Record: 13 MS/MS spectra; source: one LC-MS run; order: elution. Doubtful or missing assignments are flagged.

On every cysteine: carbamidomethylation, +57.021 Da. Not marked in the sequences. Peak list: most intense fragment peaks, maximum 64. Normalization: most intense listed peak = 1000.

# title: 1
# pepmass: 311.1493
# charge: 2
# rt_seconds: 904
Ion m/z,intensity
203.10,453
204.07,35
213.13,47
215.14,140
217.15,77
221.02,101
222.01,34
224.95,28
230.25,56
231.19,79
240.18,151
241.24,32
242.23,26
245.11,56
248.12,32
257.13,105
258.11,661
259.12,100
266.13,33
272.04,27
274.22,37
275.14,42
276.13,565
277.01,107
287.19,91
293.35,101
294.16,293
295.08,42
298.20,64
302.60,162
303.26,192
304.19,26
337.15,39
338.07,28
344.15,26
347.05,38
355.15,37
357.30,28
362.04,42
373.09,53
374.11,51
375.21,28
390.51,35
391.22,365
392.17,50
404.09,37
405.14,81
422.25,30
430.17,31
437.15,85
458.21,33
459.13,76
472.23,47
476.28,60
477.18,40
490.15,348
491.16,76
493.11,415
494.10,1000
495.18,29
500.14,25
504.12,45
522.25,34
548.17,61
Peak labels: nothing assigned
Top hit: unknown

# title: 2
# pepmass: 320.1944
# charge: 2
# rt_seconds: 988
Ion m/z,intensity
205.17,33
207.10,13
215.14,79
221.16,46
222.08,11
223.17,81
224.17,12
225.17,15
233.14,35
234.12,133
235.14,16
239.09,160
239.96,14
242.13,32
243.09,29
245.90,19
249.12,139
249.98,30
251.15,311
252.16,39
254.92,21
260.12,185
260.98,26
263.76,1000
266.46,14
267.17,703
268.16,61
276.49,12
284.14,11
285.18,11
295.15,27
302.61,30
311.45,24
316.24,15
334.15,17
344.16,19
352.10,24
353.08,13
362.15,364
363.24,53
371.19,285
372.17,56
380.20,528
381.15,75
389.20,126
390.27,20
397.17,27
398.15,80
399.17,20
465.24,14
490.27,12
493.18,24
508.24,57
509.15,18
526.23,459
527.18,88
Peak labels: nothing assigned
Top hit: no peptide assigned

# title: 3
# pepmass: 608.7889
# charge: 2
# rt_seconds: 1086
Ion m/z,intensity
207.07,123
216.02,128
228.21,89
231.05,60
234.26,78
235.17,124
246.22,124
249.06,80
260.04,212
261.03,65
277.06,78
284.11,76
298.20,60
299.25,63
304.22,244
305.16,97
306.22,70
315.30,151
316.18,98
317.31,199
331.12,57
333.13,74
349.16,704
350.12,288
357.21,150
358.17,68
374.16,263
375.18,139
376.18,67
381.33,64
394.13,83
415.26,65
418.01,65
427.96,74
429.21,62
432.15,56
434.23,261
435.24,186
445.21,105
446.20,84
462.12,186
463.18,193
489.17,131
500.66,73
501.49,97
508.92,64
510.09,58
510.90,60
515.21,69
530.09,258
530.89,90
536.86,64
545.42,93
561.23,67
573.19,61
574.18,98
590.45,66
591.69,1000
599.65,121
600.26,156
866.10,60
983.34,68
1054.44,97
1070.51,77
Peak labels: {"a2": 207.07, "b2": 235.17, "y3 or b3": 349.16, "b4-H2O": 445.21, "b4": 463.18, "precursor-H2O(2+)": 599.65, "b9": 1070.51}
Top hit: SFNNIYEMAK
Assignment confidence: 25%
Runners-up: another sequence or form 75%

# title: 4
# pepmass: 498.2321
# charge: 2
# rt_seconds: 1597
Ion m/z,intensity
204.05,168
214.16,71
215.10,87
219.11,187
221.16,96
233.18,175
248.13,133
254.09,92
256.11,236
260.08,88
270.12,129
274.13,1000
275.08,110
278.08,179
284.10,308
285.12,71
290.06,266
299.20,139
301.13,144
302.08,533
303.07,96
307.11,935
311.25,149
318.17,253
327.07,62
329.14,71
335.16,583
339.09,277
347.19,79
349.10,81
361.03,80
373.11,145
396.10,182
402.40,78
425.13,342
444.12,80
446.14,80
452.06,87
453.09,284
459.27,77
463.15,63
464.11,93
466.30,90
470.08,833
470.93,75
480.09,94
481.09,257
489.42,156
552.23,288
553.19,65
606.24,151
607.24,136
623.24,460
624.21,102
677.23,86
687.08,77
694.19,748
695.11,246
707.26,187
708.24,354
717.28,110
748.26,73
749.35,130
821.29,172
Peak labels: {"y2": 204.05, "a2": 274.13, "b2-H2O": 284.10, "b2": 302.08, "y3": 318.17, "b3": 373.11, "b4": 444.12, "y4-H2O": 463.15, "y4-NH3": 464.11, "y4": 481.09, "precursor-H2O(2+)": 489.42, "y5": 552.23, "y5 M+1": 553.19, "y6-NH3": 606.24, "y6": 623.24, "y6 M+1": 624.21, "y7-NH3": 677.23, "y7": 694.19, "y7 M+1": 695.11}
Top hit: DWAAAYNGK
Assignment confidence: 90%
Molecular formula: C45H62N12O14
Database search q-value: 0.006
Source protein: Bis(5'-nucleosyl)-tetraphosphatase PrpE [asymmetrical] (prpE, O31614)

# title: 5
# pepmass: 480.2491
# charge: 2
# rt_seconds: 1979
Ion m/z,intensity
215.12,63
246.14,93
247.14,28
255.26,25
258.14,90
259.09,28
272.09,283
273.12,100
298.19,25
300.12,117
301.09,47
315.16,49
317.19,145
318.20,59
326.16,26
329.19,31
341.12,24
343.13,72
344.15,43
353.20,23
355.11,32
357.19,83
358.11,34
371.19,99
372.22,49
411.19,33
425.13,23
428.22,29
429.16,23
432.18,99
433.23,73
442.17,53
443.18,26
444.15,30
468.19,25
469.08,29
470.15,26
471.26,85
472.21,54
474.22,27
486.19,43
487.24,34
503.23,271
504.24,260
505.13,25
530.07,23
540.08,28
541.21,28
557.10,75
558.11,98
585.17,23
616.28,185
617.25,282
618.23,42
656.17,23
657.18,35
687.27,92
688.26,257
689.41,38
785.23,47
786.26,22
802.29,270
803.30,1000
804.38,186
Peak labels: nothing assigned
Top hit: not identified

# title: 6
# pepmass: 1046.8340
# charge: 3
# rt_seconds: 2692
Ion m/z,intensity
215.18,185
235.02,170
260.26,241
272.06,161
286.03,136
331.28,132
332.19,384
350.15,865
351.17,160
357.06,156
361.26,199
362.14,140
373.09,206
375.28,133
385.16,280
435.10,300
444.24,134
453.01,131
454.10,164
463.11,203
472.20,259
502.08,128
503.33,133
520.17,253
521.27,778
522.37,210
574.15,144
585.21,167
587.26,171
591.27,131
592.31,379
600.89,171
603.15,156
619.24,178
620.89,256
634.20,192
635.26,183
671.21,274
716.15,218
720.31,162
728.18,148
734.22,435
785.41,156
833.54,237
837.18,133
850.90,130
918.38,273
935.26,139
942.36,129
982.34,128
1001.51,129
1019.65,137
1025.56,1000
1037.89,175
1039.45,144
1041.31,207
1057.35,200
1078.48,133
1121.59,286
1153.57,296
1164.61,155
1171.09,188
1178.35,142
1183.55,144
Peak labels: nothing assigned
Top hit: no peptide assigned

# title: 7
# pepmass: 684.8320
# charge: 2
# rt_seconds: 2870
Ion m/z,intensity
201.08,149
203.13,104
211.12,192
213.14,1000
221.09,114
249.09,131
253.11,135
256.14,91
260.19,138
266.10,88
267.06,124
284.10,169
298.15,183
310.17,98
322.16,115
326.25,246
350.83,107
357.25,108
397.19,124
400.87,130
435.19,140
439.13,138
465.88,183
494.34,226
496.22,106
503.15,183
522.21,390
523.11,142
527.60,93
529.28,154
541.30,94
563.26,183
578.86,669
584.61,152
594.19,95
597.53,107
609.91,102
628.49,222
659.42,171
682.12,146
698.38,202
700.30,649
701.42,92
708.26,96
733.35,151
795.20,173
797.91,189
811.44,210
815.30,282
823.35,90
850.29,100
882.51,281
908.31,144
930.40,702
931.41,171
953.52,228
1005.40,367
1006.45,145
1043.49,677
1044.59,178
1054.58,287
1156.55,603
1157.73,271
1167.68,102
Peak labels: {"b2": 201.08, "y5": 682.12, "y6": 795.20, "y7": 908.31, "y8": 1005.40, "y8 M+1": 1006.45}
Top hit: SLYPLIDEMCK
Assignment confidence: 85%
Runners-up: another sequence or form 15%
Molecular formula: C60H97N13O19S2
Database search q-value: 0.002
Source protein: Uncharacterized HTH-type transcriptional regulator YdzF (ydzF, O31494)

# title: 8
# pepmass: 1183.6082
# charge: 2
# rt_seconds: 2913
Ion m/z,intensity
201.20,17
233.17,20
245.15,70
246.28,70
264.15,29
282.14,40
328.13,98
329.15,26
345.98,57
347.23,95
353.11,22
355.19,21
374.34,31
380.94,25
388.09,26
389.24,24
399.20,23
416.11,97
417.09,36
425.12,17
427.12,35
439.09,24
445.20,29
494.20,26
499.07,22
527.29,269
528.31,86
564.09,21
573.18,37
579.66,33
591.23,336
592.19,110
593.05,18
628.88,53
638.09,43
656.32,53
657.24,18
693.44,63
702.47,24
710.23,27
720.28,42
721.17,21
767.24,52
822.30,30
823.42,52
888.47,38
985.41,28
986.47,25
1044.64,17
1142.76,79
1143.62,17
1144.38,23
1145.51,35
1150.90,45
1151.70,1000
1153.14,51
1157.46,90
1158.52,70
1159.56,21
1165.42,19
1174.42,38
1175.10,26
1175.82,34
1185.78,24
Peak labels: nothing assigned
Top hit: none found

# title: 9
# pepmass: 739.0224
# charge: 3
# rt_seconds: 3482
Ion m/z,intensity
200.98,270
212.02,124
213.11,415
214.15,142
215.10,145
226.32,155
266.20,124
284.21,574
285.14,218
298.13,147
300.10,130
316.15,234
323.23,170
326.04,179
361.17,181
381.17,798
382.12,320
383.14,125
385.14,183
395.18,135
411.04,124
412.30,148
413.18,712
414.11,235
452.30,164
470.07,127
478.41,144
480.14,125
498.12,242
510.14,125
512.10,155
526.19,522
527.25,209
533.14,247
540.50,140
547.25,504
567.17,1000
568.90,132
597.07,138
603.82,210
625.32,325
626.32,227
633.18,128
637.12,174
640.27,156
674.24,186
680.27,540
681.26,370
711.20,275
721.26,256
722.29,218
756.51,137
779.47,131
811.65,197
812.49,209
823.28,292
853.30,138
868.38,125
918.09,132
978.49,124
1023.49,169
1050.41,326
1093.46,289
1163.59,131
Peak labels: nothing assigned
Top hit: no confident match

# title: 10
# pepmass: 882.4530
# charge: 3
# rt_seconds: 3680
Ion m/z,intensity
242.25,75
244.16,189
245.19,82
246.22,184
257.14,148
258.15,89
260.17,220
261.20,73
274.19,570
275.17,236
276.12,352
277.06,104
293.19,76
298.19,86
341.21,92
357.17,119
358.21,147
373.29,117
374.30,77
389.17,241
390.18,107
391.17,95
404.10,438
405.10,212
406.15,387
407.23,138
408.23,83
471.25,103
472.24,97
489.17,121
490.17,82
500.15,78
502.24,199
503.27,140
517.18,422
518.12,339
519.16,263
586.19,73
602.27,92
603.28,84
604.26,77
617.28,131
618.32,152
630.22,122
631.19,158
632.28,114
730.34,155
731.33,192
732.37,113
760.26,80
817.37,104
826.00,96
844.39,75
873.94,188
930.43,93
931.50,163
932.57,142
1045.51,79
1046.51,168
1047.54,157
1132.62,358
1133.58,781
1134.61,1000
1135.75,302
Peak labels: nothing assigned
Top hit: no peptide assigned

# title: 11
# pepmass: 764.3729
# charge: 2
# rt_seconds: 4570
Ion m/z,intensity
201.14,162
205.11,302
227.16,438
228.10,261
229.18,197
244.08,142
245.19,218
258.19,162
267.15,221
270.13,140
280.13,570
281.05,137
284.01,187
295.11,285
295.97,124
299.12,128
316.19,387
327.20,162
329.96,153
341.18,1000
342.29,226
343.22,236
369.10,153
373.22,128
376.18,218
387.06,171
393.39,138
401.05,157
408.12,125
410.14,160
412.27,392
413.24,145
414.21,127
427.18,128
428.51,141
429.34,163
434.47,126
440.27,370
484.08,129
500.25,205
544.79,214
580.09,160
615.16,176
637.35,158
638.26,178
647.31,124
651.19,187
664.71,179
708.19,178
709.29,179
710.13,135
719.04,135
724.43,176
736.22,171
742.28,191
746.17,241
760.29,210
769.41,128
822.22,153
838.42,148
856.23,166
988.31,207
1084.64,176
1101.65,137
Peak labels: {"y3": 280.13, "b4-H2O": 387.06, "y4": 427.18, "b7": 647.31, "b8-H2O": 742.28, "b8": 760.29, "b10": 988.31, "b11": 1101.65}
Top hit: ESSTAGNILDLFFGG
Assignment confidence: 80%
Runners-up: another sequence or form 20%

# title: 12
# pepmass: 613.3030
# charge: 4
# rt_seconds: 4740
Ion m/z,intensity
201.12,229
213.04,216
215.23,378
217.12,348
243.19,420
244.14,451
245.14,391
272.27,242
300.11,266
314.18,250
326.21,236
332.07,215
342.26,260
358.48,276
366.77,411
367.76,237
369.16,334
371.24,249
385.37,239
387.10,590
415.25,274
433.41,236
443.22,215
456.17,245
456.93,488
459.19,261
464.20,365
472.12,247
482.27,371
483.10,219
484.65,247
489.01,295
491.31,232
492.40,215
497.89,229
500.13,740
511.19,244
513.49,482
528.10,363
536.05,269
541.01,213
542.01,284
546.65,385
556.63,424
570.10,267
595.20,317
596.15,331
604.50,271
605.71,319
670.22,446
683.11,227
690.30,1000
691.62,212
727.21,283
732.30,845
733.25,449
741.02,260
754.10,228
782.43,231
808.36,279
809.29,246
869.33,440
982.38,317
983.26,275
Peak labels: nothing assigned
Top hit: no confident match

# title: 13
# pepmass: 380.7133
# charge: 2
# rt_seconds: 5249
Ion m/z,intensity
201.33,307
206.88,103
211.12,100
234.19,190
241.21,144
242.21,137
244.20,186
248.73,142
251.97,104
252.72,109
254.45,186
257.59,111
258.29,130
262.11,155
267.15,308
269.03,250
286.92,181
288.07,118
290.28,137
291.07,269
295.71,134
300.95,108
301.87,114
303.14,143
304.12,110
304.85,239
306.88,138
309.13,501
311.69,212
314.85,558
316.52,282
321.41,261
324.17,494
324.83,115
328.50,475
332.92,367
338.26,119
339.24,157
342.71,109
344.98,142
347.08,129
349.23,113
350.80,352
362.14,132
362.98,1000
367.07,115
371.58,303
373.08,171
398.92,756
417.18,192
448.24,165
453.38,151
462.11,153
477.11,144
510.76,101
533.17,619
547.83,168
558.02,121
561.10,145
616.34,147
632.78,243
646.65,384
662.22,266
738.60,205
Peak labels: nothing assigned
Top hit: unknown

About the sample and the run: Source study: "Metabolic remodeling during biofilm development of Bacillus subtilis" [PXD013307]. The sample was prepared from Bacillus subtilis subsp. subtilis NCIB 3610 = ATCC 6051 = DSM 10. Sample conditions: strain: NCIB 3610; material: pellicle biofilm cells; time: 28 h. Proteins were subjected to digestion with trypsin. Acquired with HCD fragmentation. Expect fragment mass errors of up to 0.5 m/z.